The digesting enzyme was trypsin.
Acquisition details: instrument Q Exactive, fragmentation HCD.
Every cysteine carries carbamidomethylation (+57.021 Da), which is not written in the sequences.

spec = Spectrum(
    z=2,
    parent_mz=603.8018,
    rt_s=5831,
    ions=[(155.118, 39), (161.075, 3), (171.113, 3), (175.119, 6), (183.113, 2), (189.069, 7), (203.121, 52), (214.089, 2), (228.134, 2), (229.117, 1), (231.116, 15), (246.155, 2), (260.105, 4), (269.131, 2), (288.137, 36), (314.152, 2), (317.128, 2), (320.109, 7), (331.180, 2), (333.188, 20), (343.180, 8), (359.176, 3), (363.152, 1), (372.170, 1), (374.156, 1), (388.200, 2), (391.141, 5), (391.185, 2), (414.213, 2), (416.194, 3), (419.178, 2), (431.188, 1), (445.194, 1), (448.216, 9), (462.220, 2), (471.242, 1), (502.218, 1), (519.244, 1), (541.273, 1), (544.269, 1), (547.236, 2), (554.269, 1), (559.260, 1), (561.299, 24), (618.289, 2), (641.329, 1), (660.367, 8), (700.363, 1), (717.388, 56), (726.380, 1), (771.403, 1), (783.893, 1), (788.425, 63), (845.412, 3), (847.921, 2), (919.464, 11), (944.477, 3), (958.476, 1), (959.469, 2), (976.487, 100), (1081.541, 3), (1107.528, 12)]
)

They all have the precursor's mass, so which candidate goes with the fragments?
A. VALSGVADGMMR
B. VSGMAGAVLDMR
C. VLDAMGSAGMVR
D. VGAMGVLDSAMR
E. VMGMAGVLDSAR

E, namely VMGMAGVLDSAR.

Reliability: 99%
Marked peaks:
161.075	int(MG-CO)
175.119	y(1)+
189.069	int(MG)
203.121	a(2)+
228.134	int(AGV)
229.117	int(LD)
231.116	b(2)+
246.155	y(2)+
260.105	int(GMA)
288.137	b(3)+
317.128	int(GMAG)
320.109	int(MGM)
333.188	y(3)+
359.176	int(MAGV)
391.185	a(4)+
419.178	b(4)+
431.188	y(4)-NH3+
448.216	y(4)+
519.244	a(6)+
544.269	y(5)-NH3+
547.236	b(6)+
554.269	y(11)++
561.299	y(5)+
660.367	y(6)+
700.363	y(7)-NH3+
717.388	y(7)+
771.403	y(8)-NH3+
788.425	y(8)+
919.464	y(9)+
958.476	y(10)-H2O+
959.469	y(10)-NH3+
976.487	y(10)+
1107.528	y(11)+